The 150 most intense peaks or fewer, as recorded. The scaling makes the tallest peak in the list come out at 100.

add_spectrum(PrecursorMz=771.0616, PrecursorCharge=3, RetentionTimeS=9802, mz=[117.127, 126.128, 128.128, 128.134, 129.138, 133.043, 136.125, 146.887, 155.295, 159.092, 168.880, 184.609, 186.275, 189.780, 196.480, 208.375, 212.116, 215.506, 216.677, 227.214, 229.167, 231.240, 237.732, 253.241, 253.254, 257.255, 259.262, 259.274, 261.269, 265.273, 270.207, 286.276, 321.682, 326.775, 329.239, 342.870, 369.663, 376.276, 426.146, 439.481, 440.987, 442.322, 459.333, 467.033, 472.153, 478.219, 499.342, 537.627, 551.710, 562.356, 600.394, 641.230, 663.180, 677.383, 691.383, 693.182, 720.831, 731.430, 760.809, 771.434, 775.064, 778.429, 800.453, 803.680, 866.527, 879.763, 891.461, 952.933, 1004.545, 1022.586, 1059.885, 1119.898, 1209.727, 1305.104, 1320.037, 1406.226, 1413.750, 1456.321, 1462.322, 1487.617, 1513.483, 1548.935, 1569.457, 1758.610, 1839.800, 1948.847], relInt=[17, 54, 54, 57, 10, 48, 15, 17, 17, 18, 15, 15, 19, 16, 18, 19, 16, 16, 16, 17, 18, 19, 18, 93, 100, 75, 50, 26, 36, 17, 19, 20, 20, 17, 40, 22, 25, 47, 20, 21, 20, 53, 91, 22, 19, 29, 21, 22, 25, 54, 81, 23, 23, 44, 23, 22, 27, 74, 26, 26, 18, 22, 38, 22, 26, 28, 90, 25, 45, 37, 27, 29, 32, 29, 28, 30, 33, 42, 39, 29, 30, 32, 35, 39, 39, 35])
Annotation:
376.28  y1
562.36  y2
677.38  y3
778.43  y4
329.24  b1
442.32  b2
499.34  b3
600.39  b4
731.43  b5
891.46  b6
1004.55  b7
133.04  imm. C(cam)
159.09  imm. W
126.13  reporter ion
128.13  reporter ion
128.13  reporter ion
129.14  reporter ion
Peptide call: [+229.1629]-VLGTMC[+57.0215]LVDEGETDWK[+229.1629], probability 99%
Modified residues: a TMT 6/10/11-plex tag on the N-terminus, carbamidomethylation on C6 and a TMT 6/10/11-plex tag on K16
Chemical formula: C95[13C]8H165N21[15N]2O32S2
Theoretical neutral mass: 2310.1642 Da
Precursor error: -0.5 ppm
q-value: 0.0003
Protein: Inorganic pyrophosphatase (MGAL_10B029702, A0A8B6HD25)
Protein positions: 189-204
Measured neutral mass: 2310.163 Da
Residues whose order the peaks leave open: V8-E12

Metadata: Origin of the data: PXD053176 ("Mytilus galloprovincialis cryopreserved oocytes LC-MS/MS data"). Derived from Mytilus galloprovincialis. Sample details: material: oocytes; multiplexed conditions: seawater control, DMSO 1.5 M, ethylene glycol 1.5 M, each cryoprotectant with flash freezing or monitored slow freezing; fraction: 4. Protease: trypsin. Spectrometer: LTQ Orbitrap Elite.